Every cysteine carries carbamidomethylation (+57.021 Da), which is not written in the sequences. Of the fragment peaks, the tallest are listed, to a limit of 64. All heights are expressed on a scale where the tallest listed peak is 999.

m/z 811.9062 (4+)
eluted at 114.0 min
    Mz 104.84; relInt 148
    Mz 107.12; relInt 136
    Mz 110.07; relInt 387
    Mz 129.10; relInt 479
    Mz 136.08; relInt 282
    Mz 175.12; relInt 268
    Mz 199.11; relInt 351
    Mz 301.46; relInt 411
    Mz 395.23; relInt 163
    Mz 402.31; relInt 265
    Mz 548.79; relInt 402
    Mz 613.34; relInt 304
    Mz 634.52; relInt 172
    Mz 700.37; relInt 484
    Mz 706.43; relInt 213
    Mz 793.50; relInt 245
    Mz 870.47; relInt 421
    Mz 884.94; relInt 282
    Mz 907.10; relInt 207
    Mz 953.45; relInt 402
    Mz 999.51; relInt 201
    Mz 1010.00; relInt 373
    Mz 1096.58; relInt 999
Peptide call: LPTTLELGQCIIHAENDDKPEGLSPNLNR (0.90)
Modified residues: only the fixed ones; Monoisotopic mass: 3243.6194 Da; Matched intensity: 69%; Cleavages seen: 10 of 28; From protein: Alpha-fetoprotein (AFP, Q8MJ76); Location: 305-333; Neutral mass: 3243.596 Da
Peaks accounted for: y10 at 1096.58 | y6 at 700.37 | y8 at 870.47 | y10^2 at 548.79 | b17^2 at 953.45 | immonium H at 110.07 | y18^2 at 1010.00 | int(PT) at 199.11 | y5 at 613.34 | y16^2 at 884.94 | y1 at 175.12 | y24^3 at 907.10 | y9 at 999.51 | b4-H2O at 395.23

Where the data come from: The specimen is from Sus scrofa domesticus. The digestion used trypsin. Spectra were recorded on Q Exactive HF using HCD fragmentation.